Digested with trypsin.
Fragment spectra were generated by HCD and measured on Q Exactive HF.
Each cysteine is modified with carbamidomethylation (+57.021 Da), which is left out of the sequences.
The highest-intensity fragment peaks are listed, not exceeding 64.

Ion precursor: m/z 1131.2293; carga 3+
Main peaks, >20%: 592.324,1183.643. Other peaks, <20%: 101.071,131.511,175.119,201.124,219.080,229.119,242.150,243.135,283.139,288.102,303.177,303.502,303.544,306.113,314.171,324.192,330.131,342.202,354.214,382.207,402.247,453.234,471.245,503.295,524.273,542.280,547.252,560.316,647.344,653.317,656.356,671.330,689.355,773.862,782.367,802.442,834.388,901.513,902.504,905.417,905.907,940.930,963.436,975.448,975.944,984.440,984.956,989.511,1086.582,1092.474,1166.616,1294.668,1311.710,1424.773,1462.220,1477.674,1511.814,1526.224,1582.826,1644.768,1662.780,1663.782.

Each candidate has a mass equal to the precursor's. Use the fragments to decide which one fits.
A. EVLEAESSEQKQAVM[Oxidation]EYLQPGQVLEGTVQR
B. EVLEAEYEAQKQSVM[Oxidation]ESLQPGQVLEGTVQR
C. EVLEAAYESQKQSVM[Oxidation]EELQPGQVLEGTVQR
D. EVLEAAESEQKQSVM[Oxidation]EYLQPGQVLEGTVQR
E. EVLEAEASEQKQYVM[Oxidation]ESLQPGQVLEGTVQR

Candidate B.

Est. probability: 0.99
Peak identities:
* 175.119 = y1
* 303.177 = y2
* 402.247 = y3
* 503.295 = y4
* 560.316 = y5
* 689.355 = y6
* 802.442 = y7
* 901.513 = y8
* 1086.582 = y10
* 1183.643 = y11
* 592.324 = y11^2
* 1311.710 = y12
* 656.356 = y12^2
* 1424.773 = y13
* 1511.814 = y14
* 229.119 = b2
* 342.202 = b3
* 471.245 = b4
* 542.280 = b5
* 671.330 = b6
* 834.388 = b7
* 963.436 = b8
* 940.930 = b16^2
* 984.440 = b17^2
* 1166.616 = y11-NH3
* 1294.668 = y12-NH3
* 647.344 = y12-H2O^2
* 324.192 = b3-H2O
* 453.234 = b4-H2O
* 524.273 = b5-H2O
* 653.317 = b6-H2O
* 975.448 = b17-H2O^2
* 975.944 = b17-NH3^2
* 201.124 = a2
* 242.150 = internal LQ
* 243.135 = internal LE
* 283.139 = internal QPG
* 314.171 = internal LEA
* 330.131 = internal EAE
* 382.207 = internal PGQV
* 101.071 = imm(Q)